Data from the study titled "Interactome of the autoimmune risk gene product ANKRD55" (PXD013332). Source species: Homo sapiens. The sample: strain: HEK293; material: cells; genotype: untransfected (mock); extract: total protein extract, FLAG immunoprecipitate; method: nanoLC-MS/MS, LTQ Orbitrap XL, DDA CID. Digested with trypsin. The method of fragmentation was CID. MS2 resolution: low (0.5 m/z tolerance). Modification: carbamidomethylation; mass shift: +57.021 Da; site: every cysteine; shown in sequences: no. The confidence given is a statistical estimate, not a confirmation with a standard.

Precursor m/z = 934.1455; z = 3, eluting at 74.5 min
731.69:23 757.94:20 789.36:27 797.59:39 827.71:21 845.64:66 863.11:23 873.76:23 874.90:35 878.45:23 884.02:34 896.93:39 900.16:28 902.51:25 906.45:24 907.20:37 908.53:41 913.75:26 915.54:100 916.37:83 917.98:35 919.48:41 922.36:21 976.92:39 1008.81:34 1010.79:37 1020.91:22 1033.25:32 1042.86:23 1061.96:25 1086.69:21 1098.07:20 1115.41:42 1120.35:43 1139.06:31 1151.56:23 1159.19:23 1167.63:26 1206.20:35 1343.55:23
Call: no peptide assigned